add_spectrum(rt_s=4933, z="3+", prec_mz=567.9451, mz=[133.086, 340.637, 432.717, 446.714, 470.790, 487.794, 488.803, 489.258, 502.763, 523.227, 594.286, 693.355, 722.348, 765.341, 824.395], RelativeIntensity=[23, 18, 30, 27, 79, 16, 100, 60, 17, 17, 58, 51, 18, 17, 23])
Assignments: y5+ at 594.286, y6+ +V at 693.355, y7+ +M at 824.395, b6+ at 765.341
Best hit: IYDMIELMVADNFK
Confidence: 90%
Mods: none | Elemental formula: C77H120N16O23S2 | Calculated mass: 1700.8154 Da | Explained intensity: 27% | Bond coverage: 4 of 13 | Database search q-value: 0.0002 | Protein match: Ribosome biogenesis protein RPF2 (RPF2, P36160) | Location: 110-123

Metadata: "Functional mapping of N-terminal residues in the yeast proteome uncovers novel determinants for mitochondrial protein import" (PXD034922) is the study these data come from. Sample source (organism): Saccharomyces cerevisiae. Sample conditions: strain: BY4741; material: cells; genotype: NAT3-protein A tagged; treatment: bait Nat3p (NatB); extract: IgG affinity purification of translating ribosomes (sel-TRAP). Digestion of the proteins employed trypsin. Acquisition details: instrument Q Exactive, fragmentation HCD.